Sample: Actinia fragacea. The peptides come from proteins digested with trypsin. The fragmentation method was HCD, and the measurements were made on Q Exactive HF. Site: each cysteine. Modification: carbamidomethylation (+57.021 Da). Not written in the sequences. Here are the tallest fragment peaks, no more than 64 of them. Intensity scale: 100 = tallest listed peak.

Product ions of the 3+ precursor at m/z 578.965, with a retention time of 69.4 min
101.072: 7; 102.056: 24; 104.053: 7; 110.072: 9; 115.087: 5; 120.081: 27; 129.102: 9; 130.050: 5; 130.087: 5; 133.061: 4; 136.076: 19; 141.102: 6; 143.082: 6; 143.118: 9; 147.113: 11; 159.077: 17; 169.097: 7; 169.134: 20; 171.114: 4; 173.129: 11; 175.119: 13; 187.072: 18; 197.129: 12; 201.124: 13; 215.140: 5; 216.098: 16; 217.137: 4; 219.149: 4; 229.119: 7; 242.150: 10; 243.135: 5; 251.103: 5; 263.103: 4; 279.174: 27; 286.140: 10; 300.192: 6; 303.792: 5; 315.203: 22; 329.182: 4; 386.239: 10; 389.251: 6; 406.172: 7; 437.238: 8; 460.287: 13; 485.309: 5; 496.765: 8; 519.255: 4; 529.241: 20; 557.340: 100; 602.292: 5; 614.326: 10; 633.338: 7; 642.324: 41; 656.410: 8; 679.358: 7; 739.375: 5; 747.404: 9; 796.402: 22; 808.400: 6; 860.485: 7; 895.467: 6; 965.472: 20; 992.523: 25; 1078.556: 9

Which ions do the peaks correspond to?
101.072,Imm-Q
102.056,Imm-E
104.053,Imm-M
129.102,y1-H2O
130.087,y1-NH3
136.076,Imm-Y
147.113,y1
159.077,a2
187.072,b2
286.140,b3
329.182,int(SQL)
406.172,int(YNQ)
496.765,y8 2+
519.255,int(YNQL)
602.292,int(PVYNQ)
633.338,y5
796.402,y6
895.467,y7
992.523,y8

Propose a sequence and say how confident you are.
* DAVSQLEPVYNQLMK (99%)
Likely co-fragmented peptide: DYLHLPPEIVPATLR [z=3] - y1 175.119, y3 389.251, y4 460.287, b4 529.241, y5 557.340, b5 642.324, y6 656.410, b6 739.375, b8 965.472, b9 1078.556